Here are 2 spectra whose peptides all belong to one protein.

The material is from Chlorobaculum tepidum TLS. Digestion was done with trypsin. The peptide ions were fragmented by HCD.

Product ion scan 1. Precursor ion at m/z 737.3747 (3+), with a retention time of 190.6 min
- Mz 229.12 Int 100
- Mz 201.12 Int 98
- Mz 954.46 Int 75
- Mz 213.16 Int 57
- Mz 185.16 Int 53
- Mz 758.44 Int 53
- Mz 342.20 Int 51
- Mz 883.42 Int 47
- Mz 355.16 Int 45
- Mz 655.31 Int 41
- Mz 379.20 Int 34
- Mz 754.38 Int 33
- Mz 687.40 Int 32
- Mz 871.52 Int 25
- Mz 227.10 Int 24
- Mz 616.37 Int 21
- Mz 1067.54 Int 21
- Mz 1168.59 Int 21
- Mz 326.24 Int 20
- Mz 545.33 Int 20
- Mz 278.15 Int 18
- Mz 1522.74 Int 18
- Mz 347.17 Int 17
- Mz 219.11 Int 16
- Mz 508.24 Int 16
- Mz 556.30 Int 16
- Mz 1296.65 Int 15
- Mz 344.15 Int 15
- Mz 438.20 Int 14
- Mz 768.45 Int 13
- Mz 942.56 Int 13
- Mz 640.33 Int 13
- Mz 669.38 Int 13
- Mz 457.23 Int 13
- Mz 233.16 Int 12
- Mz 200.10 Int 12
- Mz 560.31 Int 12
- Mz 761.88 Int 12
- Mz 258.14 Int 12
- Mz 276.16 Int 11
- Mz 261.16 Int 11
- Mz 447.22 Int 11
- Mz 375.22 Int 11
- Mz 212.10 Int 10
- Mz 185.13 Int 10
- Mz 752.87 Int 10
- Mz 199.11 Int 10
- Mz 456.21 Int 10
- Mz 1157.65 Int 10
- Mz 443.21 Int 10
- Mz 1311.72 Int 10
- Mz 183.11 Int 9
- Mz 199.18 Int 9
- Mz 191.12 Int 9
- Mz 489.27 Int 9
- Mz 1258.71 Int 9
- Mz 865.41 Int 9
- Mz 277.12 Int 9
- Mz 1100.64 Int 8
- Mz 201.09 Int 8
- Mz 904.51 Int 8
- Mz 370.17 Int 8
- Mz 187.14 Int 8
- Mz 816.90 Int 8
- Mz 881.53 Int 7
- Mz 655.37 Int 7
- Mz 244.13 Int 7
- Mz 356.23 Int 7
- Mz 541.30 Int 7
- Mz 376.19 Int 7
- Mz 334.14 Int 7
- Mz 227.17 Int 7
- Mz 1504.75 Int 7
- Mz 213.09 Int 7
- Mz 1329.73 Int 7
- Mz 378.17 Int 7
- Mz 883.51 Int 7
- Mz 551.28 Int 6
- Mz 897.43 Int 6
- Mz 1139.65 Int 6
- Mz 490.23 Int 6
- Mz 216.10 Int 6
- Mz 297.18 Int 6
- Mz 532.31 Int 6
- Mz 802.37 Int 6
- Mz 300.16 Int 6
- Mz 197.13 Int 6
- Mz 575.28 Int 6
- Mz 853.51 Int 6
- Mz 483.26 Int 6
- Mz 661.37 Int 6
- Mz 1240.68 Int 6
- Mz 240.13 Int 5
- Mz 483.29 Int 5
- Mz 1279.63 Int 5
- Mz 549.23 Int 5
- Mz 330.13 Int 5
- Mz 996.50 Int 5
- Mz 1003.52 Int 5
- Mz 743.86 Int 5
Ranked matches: {"DLIFAQPEQTLAEVFETMK": 0.99}
Annotated peaks: 185.13: int LA, 191.12: int FA-CO, 199.11: int PE-CO, 199.18: int LI-CO, 200.10: int AQ, 201.09: int AE, 201.12: a2, 219.11: int FA, 227.10: int PE, 227.17: int LI, 229.12: b2, 233.16: int IF-CO, 261.16: int IF, 277.12: int FE, 278.15: y2, 300.16: int AEV, 342.20: b3, 347.17: int FAQ, 355.16: int QPE, 376.19: int EVF, 378.17: int FET, 379.20: y3, 447.22: int AEVF, 456.21: int PEQT, 489.27: b4, 490.23: y4-H2O, 508.24: y4, 532.31: a5, 560.31: b5, 640.33: int PEQTLA, 655.31: y5, 752.87: y13-H2O 2+, 754.38: y6, 761.88: y13 2+, 816.90: y14-H2O 2+, 865.41: y7-H2O, 883.42: y7, 897.43: b8-NH3, 954.46: y8, 1067.54: y9, 1168.59: y10, 1279.63: y11-NH3, 1296.65: y11, 1504.75: y13-H2O, 1522.74: y13

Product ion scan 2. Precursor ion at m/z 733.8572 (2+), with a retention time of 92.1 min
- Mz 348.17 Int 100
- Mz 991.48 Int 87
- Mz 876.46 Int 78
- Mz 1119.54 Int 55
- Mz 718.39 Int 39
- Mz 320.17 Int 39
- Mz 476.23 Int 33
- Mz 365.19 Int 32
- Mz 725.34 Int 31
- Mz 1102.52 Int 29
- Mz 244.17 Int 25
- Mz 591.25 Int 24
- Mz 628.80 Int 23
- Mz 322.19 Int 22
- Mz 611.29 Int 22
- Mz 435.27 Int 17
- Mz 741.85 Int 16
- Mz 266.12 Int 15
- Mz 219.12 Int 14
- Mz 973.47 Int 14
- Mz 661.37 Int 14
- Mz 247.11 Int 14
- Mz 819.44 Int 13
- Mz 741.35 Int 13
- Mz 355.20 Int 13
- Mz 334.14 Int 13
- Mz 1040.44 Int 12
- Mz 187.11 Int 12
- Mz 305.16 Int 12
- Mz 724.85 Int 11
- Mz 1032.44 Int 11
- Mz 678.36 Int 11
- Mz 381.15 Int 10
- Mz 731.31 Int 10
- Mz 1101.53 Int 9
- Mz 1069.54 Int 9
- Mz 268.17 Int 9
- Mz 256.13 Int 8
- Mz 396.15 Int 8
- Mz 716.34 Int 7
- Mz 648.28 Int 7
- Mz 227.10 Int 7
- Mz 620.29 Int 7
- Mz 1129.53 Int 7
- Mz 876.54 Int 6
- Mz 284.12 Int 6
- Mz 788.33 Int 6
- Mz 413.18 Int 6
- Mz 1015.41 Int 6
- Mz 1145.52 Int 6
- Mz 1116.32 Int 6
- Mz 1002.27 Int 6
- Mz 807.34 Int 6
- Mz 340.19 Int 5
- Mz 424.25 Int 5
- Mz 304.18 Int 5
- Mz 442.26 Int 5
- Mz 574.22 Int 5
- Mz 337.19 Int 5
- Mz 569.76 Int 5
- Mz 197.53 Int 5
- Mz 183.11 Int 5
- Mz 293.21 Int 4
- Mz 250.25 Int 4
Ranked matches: {"(-17.03)-QVHQDGTGPEIFR": 0.99}
Annotated peaks: 183.11: a2, 227.10: int PE, 256.13: int TGP, 266.12: int HQ, 284.12: int GPE, 304.18: y2-H2O, 305.16: y2-NH3, 320.17: a3, 322.19: y2, 340.19: int PEI, 348.17: b3, 365.19: int VHQ, 381.15: int HQD, 435.27: y3, 476.23: b4, 574.22: b5-NH3, 591.25: b5, 620.29: y11-NH3 2+, 628.80: y11 2+, 648.28: b6, 661.37: y5, 718.39: y6, 724.85: precursor-H2O 2+, 725.34: precursor-NH3 2+, 731.31: b7-H2O, 788.33: b8-H2O, 819.44: y7, 876.46: y8, 973.47: y9-H2O, 991.48: y9, 1015.41: b10-NH3, 1032.44: b10, 1101.53: y10-H2O, 1102.52: y10-NH3, 1119.54: y10, 1145.52: b11

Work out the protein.
Cysteine synthase/cystathionine beta-synthase family protein (CT1921, Q8KB68).

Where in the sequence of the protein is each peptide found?
QVHQDGTGPEIFR (153-165), DLIFAQPEQTLAEVFETMK (344-362).

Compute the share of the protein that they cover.
Sequence coverage: 32/456 residues, 7%.